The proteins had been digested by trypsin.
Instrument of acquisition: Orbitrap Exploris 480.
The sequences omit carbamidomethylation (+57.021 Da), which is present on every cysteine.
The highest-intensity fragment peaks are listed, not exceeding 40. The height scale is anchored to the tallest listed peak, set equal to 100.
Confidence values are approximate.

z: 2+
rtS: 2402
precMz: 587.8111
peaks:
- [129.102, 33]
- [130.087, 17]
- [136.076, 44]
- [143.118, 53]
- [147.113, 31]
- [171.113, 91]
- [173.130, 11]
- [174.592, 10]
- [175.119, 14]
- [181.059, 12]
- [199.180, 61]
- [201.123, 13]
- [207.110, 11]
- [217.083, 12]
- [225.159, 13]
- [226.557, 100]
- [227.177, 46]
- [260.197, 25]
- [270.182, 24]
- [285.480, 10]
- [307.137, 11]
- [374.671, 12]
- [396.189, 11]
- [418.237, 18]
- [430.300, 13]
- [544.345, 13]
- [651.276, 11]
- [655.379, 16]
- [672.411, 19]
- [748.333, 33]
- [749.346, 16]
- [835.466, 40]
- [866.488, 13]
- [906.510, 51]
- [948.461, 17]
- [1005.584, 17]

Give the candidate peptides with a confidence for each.
LLLSPSADACK
Posterior probability: 0.99

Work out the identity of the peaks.
129.102 [y1-H2O] | 130.087 [y1-NH3] | 147.113 [y1] | 199.180 [a2] | 227.177 [b2] | 374.671 [y7^2] | 651.276 [y6] | 748.333 [y7] | 948.461 [y9]
Another precursor seems to contribute: VAVAYQNAVIK [z=2] - 171.113 [b2] | 260.197 [y2] | 270.182 [b3] | 544.345 [y5] | 672.411 [y6] | 835.466 [y7] | 906.510 [y8] | 1005.584 [y9]